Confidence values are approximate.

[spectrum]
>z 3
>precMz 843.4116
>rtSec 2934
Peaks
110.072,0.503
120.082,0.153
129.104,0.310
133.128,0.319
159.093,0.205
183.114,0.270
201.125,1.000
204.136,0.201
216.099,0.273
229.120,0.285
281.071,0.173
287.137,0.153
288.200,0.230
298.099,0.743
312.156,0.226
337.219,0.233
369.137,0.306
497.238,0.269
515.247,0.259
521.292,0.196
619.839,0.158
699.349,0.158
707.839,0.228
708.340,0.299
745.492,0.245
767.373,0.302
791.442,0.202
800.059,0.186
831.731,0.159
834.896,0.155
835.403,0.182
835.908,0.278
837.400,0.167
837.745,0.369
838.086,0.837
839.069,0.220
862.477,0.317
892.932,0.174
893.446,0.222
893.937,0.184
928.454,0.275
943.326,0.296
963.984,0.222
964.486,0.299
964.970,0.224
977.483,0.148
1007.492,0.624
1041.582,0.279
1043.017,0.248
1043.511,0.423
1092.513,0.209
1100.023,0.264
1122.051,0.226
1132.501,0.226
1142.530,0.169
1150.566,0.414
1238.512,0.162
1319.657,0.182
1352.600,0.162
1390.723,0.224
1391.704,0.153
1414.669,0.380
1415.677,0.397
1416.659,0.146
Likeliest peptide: EVTNASAAGNKAPGKGNMMSNFFGK (99%)
Modified residues: none
Elemental formula: C107H170N32O35S2
Calculated mass: 2527.1948 Da
Matched intensity: 52%
Bonds covered: 12 of 24
Source protein: DNA polymerase delta subunit 3 (POLD3, Q15054)
Organism: Homo sapiens
Observed mass: 2527.213 Da
Annotated peaks:
201.125,a2
838.086,prec-NH3 3+ 13C
1007.492,y20 2+
1043.511,b11
1150.566,y23 2+
1415.677,y13 13C
1414.669,y13
837.745,prec-NH3 3+
129.104,y1-H2O
767.373,y23 3+
708.340,y13 2+ 13C
964.486,y19 2+ 13C
229.120,b2
928.454,y18 2+
497.238,b5-H2O
1100.023,y22 2+
515.247,b5
1043.017,y21 2+
707.839,y13 2+
312.156,b3-H2O
1132.501,y10
963.984,y19 2+
204.136,y2
892.932,y17 2+
837.400,prec-H2O 3+
699.349,y6
120.082,imm. F
287.137,internal TNA

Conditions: The sample under study is from Homo sapiens. Sample conditions: extract: whole proteome; method: triplex SILAC (light/medium/heavy), basic reversed-phase fractionation, Q Exactive; silac mix: light DMSO, medium lenalidomide 1 uM, heavy lenalidomide 10 uM; fraction: 18. enzyme=trypsin. These are HCD spectra.